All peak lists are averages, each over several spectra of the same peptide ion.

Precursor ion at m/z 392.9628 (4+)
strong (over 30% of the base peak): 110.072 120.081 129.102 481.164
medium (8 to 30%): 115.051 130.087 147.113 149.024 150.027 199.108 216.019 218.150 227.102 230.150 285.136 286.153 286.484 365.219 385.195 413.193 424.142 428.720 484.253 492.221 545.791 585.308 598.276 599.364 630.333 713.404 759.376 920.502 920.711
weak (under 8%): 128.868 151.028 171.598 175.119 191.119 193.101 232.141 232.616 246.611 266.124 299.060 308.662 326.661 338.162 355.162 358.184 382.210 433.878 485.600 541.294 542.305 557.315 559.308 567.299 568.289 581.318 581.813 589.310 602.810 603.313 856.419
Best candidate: (carb)-ANRVTKPEAGHFAK
Estimated confidence: near certain, 99%
Modifications: carbamylation on the N-terminus
Formula: C68H109N23O20
Intensity explained: 58%
From protein: Large ribosomal subunit protein uL3 (rplC, P60438)
Residues: 57-70
Taxon: Escherichia coli
Residues the ladder does not order: N2-R3, V4-T5, G10-H11
Explained peaks: Imm-H 110.072 | b1 115.051 | Imm-F 120.081 | y1-H2O 129.102 | y1-NH3 130.087 | y1 147.113 | b3^2 193.101 | y2 218.150 | int(AGH) 266.124 | y8^3 286.153 | y8^3 iso1 286.484 | int(PEAG) 355.162 | y3 365.219 | b3 385.195 | int(AGHF) 413.193 | y8^2 428.720 | y13^3 485.600 | int(PEAGH) 492.221 | a5 557.315 | y5 559.308 | b5-H2O 567.299 | b5-NH3 568.289 | b5 585.308 | b11^2 602.810 | b11^2 iso1 603.313 | y6 630.333 | b6 713.404 | y7 759.376 | y8 856.419

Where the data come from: Sampled organism(s): Escherichia coli. Method used for fragmentation: HCD.